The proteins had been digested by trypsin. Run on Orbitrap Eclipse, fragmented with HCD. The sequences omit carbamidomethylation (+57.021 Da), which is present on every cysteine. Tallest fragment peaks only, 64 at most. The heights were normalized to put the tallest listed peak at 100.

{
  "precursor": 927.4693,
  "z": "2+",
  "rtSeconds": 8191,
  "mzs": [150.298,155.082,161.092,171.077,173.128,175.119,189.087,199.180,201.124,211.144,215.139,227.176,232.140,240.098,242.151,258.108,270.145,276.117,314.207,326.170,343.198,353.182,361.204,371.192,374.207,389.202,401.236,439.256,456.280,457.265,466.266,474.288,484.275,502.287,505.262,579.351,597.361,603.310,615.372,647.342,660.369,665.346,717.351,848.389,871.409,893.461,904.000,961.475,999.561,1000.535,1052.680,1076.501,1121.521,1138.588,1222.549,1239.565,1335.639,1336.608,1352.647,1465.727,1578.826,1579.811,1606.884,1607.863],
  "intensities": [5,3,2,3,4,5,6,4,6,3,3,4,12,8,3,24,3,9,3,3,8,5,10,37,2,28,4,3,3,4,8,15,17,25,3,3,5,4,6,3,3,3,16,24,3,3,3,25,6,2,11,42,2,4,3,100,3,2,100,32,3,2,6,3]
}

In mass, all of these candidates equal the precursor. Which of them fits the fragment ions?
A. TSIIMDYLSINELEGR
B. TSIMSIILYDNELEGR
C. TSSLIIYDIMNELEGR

TSSLIIYDIMNELEGR, labeled C. Looking at matched b and y ions, we get 5 for A, 5 for B and 17 for C.

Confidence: confident
What each peak is: 161.092 = a2, 171.077 = b2-18, 173.128 = internal SL-28, 175.119 = y1, 189.087 = b2, 199.180 = internal LI-28, 201.124 = internal SL, 227.176 = internal LI, 232.140 = y2, 258.108 = b3-18, 276.117 = b3, 314.207 = internal SLI, 371.192 = b4-18, 389.202 = b4, 401.236 = internal SSLI, 474.288 = a5, 484.275 = b5-18, 502.287 = b5, 505.262 = internal IIYD, 597.361 = b6-18, 603.310 = y5, 615.372 = b6, 717.351 = y6, 848.389 = y7, 893.461 = b8, 961.475 = y8, 1076.501 = y9, 1222.549 = y10-17, 1239.565 = y10, 1352.647 = y11, 1465.727 = y12, 1578.826 = y13